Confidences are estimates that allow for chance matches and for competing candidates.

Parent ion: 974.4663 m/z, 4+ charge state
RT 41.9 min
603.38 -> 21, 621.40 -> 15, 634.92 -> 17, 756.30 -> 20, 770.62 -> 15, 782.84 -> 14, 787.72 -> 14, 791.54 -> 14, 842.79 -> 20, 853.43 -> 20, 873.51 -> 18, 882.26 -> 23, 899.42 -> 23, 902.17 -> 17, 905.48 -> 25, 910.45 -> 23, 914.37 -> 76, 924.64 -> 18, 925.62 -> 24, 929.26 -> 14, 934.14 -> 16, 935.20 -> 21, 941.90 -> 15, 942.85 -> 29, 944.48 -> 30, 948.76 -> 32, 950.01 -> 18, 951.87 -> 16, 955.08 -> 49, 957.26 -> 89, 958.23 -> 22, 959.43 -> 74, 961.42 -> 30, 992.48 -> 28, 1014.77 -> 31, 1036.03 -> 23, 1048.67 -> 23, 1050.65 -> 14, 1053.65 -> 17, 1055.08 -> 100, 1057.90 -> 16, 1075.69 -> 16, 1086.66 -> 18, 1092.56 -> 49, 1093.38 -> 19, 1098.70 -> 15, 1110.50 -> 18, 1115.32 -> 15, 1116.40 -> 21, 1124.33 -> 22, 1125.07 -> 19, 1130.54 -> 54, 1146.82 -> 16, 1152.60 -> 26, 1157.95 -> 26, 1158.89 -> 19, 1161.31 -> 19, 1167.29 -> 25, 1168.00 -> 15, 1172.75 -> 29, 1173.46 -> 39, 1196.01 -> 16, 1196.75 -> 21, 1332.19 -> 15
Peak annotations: {"y17²⁺": 957.26, "y30³⁺": 1092.56, "y18²⁺": 1014.77, "b5-H2O": 603.38, "y7": 853.43, "y8": 924.64, "b11²⁺": 634.92, "y9": 1075.69, "b5": 621.40, "b7 or b14²⁺": 791.54}
Peptide call: ELHQLLGRPHSLEATNADGSNDLSTYEANTSQLYK, carrying a sodium ion in place of a proton (+21.982 Da) at an undetermined site
Reliability: low
Neutral mass: 3893.836 Da

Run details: The origin of the sample is Trypanosoma brucei brucei TREU927. Experimental condition: strain: TREU927; material: affinity-purified mitoribosomal small subunit assembly intermediate. Enzyme used for proteolysis: trypsin. Mass spectrometer used: LTQ Orbitrap Elite. Fragments were measured at unit resolution, so match them within 0.5 m/z.